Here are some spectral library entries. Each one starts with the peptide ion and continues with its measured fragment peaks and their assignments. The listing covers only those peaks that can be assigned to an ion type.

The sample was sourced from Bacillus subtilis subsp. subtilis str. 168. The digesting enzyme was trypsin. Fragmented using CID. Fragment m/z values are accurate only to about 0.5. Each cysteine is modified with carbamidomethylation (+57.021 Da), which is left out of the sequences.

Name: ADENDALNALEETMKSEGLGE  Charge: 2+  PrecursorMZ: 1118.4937
591.4 = 24 y6 | 719.4 = 54 y7 | 729.5 = 23 b7 | 850.6 = 42 y8 |
897.7 = 27 b9-NH3 | 914.6 = 40 b9 | 915.6 = 27 b9 iso1 | 933.6 = 24 y9-H2O |
951.6 = 96 y9 | 952.6 = 38 y9 iso1 | 1010.6 = 36 b10-NH3 | 1011.7 = 24 b10-NH3 iso1 |
1016.8 = 86 b19(2+) or y19-H2O(2+) | 1027.4 = 45 b10 | 1062.7 = 23 y10-H2O | 1080.6 = 83 y10 |
1081.7 = 37 y10 iso1 | 1209.7 = 100 y11 | 1210.7 = 42 y11 iso1 | 1285.7 = 33 b12 |
1322.7 = 61 y12 | 1323.8 = 49 y12 iso1 | 1393.7 = 54 y13 | 1394.8 = 32 y13 iso1 |
1499.8 = 26 b14-H2O | 1507.8 = 59 y14 | 1508.8 = 63 y14 iso1 | 1862.0 = 42 b17 |
1863.2 = 48 b17 iso1
Confidence: 99%

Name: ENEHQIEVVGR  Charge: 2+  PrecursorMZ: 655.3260
331.2 = 3 y3 | 430.3 = 4 y4 | 469.4 = 6 y8(2+) | 492.2 = 3 b4-H2O |
510.3 = 2 b4 | 559.3 = 7 y5 | 591.0 = 3 y10(2+) | 620.3 = 5 b5-H2O |
646.5 = 100 p-H2O(2+) | 672.5 = 8 y6 | 673.4 = 2 y6 iso1 | 733.4 = 2 b6-H2O |
751.3 = 2 b6 | 800.5 = 7 y7 | 801.5 = 2 y7 iso1 | 880.4 = 2 b7 |
937.7 = 3 y8
Confidence: 99%

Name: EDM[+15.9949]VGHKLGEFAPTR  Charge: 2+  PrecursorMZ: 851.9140
373.2 = 20 y3 | 573.3 = 22 y5-H2O | 574.2 = 43 y5-NH3 | 591.4 = 29 y5 |
607.1 = 20 y11(2+) | 685.2 = 10 b6 | 720.5 = 13 y6 | 730.1 = 83 y13(2+) |
777.4 = 65 y7 | 778.5 = 17 y7 iso1 | 795.4 = 16 b7-H2O | 813.4 = 16 b7 |
843.1 = 100 p-H2O(2+) | 890.5 = 63 y8 | 891.5 = 31 y8 iso1 | 908.5 = 13 b8-H2O |
1018.7 = 40 y9 | 1019.6 = 16 y9 iso1 | 1155.8 = 11 y10 | 1212.8 = 18 y11 |
1213.7 = 16 y11 iso1
Confidence: 99%

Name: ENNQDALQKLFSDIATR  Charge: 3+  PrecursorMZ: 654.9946
347.2 = 17 y3 | 460.3 = 25 y4 | 512.3 = 40 b9-H2O(2+) | 525.7 = 20 y9(2+) |
569.0 = 26 b10-H2O(2+) | 575.3 = 38 y5 | 577.8 = 14 b10(2+) | 590.2 = 16 y10(2+) |
637.4 = 38 y11-H2O(2+) | 646.5 = 17 y11(2+) | 662.4 = 59 y6 | 682.1 = 18 y12(2+) |
739.6 = 53 y13(2+) | 743.6 = 15 b13-H2O(2+) | 803.4 = 25 y14(2+) | 809.4 = 100 y7 |
810.6 = 13 y7 iso1 | 860.5 = 18 y15(2+)
Confidence: 99%